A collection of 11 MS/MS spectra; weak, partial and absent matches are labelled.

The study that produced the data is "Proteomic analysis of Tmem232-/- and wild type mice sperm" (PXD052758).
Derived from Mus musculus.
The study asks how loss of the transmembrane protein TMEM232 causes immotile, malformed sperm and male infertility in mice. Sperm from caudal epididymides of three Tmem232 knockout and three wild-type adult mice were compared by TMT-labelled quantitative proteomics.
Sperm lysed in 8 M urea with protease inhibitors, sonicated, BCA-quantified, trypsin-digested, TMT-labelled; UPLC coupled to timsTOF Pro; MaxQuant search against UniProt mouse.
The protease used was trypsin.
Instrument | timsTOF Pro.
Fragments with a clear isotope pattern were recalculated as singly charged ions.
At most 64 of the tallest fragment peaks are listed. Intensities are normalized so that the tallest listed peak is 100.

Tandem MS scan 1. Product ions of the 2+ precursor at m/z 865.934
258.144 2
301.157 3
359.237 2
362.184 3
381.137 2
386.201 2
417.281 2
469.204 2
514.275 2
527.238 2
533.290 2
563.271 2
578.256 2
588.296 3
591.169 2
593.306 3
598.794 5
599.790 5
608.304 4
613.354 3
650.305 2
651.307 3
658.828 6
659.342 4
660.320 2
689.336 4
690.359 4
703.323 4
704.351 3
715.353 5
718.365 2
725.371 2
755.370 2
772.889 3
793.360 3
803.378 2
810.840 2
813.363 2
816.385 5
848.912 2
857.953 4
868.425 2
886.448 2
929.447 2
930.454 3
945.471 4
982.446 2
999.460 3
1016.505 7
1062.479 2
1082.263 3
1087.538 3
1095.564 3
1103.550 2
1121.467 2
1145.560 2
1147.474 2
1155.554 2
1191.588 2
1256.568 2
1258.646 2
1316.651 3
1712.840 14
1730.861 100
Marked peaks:
359.24 y3
588.30 y5
703.32 y6
945.47 y8
1016.51 y9
1087.54 y10
608.30 y11(2+)
1316.65 y12
658.83 y12(2+)
772.89 y14(2+)
816.39 y15(2+)
715.35 b7
999.46 y9-NH3
599.79 y11-NH3(2+)
650.31 y12-NH3(2+)
563.27 b11-H2O(2+)
1730.86 prec
Leading candidate: VSDLTQAANKN(deam)NDALR
ID confidence: moderate, 80%
Close rivals: VSDLTQAANKNN(deam)DALR - very weak, 15%; VSDLTQAAN(deam)KNNDALR - very weak, 5%

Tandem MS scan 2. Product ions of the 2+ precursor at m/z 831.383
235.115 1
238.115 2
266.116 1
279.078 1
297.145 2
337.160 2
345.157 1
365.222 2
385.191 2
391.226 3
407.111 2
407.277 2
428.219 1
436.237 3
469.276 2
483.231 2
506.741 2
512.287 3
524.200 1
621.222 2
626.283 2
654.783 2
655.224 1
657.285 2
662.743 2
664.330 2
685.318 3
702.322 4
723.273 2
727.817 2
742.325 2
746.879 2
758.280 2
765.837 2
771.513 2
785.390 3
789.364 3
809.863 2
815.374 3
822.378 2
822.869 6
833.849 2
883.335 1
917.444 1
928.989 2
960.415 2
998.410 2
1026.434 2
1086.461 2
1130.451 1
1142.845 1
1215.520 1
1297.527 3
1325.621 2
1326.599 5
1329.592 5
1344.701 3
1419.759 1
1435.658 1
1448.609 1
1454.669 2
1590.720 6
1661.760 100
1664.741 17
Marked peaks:
365.22 y3
512.29 y4
998.41 y8
1325.62 y11
1590.72 y13
337.16 b3
436.24 b4
664.33 b6
1297.53 b11
654.78 y11-NH3(2+)
1435.66 y12-H2O
822.38 prec-H2O(2+)
822.87 prec-NH3(2+)
1661.76 prec
Leading candidate: AHQVVEDGYEFFAK and a sodium ion in place of a proton (+21.982 Da), position not fixed by the fragments
ID confidence: weak, 40%
Close rivals: nothing close

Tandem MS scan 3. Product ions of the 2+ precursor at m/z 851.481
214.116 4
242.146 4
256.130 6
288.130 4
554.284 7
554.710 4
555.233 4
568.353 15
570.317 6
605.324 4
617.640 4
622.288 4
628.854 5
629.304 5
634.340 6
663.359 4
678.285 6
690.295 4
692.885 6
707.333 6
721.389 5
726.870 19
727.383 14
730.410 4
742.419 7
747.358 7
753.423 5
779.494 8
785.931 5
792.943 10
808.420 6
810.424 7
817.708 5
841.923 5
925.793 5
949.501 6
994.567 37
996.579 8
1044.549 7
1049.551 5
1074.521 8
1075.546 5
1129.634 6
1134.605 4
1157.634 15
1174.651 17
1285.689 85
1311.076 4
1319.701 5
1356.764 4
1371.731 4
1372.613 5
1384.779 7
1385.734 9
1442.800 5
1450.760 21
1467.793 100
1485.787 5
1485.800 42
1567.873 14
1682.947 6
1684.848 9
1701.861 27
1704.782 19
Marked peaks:
1134.61 y10
242.15 b2
568.35 b5
994.57 b9
1157.63 b10
1285.69 b11
1384.78 b12
692.89 b12(2+)
1485.80 b13
792.94 b14(2+)
1442.80 y13-H2O
785.93 y14-H2O(2+)
570.32 b10-H2O(2+)
634.34 b11-H2O(2+)
1467.79 b13-H2O
1567.87 b14-NH3
1129.63 a10
1356.76 a12
Leading candidate: LQGLRPLTDYQVTVV
ID confidence: very strong, 99%
Close rivals: nothing close
Calculated monoisotopic mass: 1700.9461 Da
Intensity explained: 53%
Bond coverage: 8 of 14
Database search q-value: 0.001
Termini: one end was not made by the enzyme

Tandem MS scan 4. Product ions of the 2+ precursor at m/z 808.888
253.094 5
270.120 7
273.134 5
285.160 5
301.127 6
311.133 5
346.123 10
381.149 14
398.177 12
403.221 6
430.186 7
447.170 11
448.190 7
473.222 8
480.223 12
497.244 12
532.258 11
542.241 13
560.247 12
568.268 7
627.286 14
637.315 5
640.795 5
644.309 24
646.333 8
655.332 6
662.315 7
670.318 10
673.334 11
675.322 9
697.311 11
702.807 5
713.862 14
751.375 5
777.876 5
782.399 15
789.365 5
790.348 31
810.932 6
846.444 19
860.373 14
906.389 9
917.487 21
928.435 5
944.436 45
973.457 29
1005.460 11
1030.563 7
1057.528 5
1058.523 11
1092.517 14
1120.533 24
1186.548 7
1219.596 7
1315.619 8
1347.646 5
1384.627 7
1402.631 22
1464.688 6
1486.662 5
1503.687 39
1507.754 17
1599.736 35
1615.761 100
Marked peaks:
270.12 y2
398.18 y3
497.24 y4
644.31 y5
944.44 y7
1057.53 y8
1186.55 y9
1315.62 y10
1402.63 y11
1503.69 y12
560.25 b5
673.33 b6
973.46 b8
1120.53 b9
1219.60 b10
1347.65 b11
253.09 y2-NH3
381.15 y3-NH3
480.22 y4-NH3
627.29 y5-NH3
790.35 y6-NH3
1384.63 y11-H2O
1486.66 y12-NH3
542.24 b5-H2O
655.33 b6-H2O
532.26 a5
273.13 int. HY-CO
301.13 int. HY
346.12 int. SEE
447.17 int. TSEE
Leading candidate: ITSEELHYFVQNH
ID confidence: very strong, 99%
Close rivals: nothing close
Calculated monoisotopic mass: 1615.7631 Da
Intensity explained: 50%
Bond coverage: 10 of 12
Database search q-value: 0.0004
Termini: one end was not made by the enzyme

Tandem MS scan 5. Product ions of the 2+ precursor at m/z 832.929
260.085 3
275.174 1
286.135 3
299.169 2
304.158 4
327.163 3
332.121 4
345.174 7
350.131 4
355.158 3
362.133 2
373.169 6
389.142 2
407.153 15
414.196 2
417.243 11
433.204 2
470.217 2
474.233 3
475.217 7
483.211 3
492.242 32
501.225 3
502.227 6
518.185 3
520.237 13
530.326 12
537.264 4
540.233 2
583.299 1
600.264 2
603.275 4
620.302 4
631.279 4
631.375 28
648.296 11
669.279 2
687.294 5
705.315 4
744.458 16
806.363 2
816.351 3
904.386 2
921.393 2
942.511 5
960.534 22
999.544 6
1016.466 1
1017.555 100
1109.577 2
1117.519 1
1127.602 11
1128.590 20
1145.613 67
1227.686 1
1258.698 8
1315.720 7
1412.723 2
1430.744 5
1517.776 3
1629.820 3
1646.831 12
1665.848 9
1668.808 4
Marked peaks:
304.16 y2
417.24 y3
530.33 y4
631.38 y5
744.46 y6
960.53 y8
1017.56 y9
1145.61 y10
1258.70 y11
1315.72 y12
1430.74 y13
1517.78 y14
350.13 b3
407.15 b4
520.24 b5
648.30 b6
705.32 b7
921.39 b9
942.51 y8-H2O
999.54 y9-H2O
1127.60 y10-H2O
1128.59 y10-NH3
1412.72 y13-H2O
332.12 b3-H2O
389.14 b4-H2O
502.23 b5-H2O
816.35 b8-H2O
1016.47 b10-H2O
1117.52 b11-H2O
492.24 a5
620.30 a6
260.09 int. SDG
299.17 int. GLQ
373.17 int. SDGL
414.20 int. DGLQ
Leading candidate: FSDGLQGESITLLER
ID confidence: very strong, 99%
Close rivals: nothing close
Calculated monoisotopic mass: 1663.8417 Da
Intensity explained: 81%
Bond coverage: 12 of 14
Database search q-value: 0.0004
Termini: one end was not made by the enzyme

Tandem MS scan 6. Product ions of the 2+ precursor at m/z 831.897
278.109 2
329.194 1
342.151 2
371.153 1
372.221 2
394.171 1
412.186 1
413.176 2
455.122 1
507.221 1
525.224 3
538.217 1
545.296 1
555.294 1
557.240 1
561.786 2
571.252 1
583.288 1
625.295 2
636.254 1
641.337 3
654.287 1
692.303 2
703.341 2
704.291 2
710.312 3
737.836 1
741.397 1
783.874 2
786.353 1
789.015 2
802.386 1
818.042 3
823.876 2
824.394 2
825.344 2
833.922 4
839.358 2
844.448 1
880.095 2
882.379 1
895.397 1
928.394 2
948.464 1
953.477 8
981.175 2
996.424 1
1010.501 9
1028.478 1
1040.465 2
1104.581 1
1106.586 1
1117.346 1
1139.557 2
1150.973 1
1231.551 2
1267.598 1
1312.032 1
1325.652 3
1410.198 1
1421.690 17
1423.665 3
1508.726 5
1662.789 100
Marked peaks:
329.19 y3
641.34 y7
953.48 y11
1010.50 y12
1267.60 y14
1421.69 y16
1508.73 y17
525.22 b6
710.31 b8
625.30 y14-H2O(2+)
507.22 b6-H2O
636.25 b7-NH3
692.30 b8-H2O
1662.79 prec
371.15 int. SPGE
412.19 int. PGEQ
Leading candidate: PGSPGEQGPSGASGPAGPR
ID confidence: strong, 90%
Close rivals: nothing close
Calculated monoisotopic mass: 1661.7758 Da
Intensity explained: 67%
Bond coverage: 8 of 18
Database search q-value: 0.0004
Termini: one end was not made by the enzyme

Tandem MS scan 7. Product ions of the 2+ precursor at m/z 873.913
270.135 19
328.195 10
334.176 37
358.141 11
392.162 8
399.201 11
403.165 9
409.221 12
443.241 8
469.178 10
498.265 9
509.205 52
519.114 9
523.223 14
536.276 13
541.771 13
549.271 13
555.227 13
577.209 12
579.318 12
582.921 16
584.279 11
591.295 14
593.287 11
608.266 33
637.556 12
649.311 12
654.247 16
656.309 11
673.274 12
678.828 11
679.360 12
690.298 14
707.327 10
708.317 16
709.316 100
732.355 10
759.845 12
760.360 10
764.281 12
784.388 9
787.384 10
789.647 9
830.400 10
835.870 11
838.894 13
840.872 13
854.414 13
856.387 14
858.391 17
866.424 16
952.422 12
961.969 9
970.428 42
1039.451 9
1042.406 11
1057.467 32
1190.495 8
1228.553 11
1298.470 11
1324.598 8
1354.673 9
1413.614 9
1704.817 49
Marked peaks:
509.21 y4
608.27 y5
709.32 y6
856.39 y7
970.43 y8
1057.47 y9
1228.55 y10
678.83 y11(2+)
707.33 y12(2+)
334.18 b3
952.42 y8-H2O
1039.45 y9-H2O
760.36 b7-NH3
Leading candidate: AYVGQK(carb)SNFTVDC(cam)SK
ID confidence: strong, 90%
Close rivals: nothing close
Calculated monoisotopic mass: 1745.8043 Da
Intensity explained: 37%
Bond coverage: 9 of 14
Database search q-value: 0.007

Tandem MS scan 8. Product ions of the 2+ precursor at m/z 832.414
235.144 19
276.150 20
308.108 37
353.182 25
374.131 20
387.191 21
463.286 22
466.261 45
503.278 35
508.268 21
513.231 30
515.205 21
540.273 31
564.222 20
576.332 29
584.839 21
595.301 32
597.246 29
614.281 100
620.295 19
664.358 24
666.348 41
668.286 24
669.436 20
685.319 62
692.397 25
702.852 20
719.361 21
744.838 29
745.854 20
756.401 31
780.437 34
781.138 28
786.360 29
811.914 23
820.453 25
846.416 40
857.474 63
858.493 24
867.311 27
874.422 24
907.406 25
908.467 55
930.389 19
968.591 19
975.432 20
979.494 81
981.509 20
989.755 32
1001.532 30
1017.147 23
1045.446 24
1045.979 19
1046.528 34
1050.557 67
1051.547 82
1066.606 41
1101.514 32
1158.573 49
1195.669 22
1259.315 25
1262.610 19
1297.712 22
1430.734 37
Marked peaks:
466.26 y4
595.30 y5
666.35 y6
908.47 y8
979.49 y9
1050.56 y10
614.28 b5
685.32 b6
597.25 b5-NH3
668.29 b6-NH3
Leading candidate: N(deam)QEQLAAELAEFTAK
ID confidence: weak, 40%
Close rivals: NQ(deam)EQLAAELAEFTAK - very weak, 35%; NQEQ(deam)LAAELAEFTAK - very weak, 5%

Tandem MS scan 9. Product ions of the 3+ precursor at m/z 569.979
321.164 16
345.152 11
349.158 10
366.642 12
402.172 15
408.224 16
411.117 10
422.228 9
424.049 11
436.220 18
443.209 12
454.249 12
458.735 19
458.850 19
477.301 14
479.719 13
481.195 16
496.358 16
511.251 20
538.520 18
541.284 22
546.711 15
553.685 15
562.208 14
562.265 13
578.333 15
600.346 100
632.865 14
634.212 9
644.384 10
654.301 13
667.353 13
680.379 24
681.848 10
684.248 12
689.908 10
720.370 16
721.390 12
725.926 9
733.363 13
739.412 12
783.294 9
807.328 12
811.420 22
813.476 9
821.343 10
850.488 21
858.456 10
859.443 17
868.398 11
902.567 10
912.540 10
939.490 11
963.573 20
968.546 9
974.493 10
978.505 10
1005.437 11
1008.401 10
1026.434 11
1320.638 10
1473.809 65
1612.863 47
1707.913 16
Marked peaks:
600.35 y6
850.49 y8
963.57 y9
680.38 y13(2+)
1473.81 y14
349.16 b3
858.46 b8
720.37 y7-NH3
321.16 a3
Leading candidate: PHNPADILLHPTGVAR
ID confidence: weak, 45%
Close rivals: nothing close

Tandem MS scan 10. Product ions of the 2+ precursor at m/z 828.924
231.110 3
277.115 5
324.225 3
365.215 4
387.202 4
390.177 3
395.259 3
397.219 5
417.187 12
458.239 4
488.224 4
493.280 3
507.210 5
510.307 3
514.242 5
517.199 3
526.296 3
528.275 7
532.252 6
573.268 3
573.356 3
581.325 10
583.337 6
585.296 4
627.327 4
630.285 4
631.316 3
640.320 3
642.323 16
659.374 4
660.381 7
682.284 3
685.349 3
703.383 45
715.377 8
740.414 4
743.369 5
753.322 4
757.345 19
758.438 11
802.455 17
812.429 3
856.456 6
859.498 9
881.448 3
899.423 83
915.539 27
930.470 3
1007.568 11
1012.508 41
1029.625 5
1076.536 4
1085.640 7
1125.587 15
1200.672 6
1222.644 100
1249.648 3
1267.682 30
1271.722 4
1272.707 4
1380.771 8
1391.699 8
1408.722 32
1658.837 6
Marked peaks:
365.22 y3
528.28 y4
585.30 y5
642.32 y6
757.35 y7
899.42 y9
1012.51 y10
1125.59 y11
1222.64 y12
1408.72 y13
532.25 b4
1391.70 y13-NH3
231.11 b2-H2O
417.19 b3-H2O
514.24 b4-H2O
627.33 b5-H2O
740.41 b6-H2O
324.23 int. PLI
397.22 int. WPL
510.31 int. WPLI
581.33 int. PLIAAD
Leading candidate: FTWPLIAADGGYAFK
ID confidence: very strong, 99%
Close rivals: nothing close
Calculated monoisotopic mass: 1655.8348 Da
Intensity explained: 56%
Bond coverage: 10 of 14
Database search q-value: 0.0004
Termini: one end was not made by the enzyme

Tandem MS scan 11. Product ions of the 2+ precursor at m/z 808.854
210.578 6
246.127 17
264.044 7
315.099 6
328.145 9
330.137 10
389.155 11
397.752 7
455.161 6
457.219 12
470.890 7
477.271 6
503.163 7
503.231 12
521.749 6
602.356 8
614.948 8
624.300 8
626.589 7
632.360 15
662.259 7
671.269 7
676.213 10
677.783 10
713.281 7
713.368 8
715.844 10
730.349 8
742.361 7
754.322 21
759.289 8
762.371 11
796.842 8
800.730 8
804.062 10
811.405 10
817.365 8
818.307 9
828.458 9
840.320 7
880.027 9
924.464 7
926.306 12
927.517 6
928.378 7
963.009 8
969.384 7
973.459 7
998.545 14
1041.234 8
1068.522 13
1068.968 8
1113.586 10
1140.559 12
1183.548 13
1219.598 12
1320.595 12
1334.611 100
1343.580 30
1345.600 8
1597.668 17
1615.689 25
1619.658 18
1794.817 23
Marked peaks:
632.36 y6
924.46 y8
1068.52 y10
1183.55 y11
1343.58 y12
676.21 b6-NH3
246.13 a2
Leading candidate: C(cam)IC(cam)N(deam)SGYEVDITGK
ID confidence: moderate, 80%
Close rivals: nothing close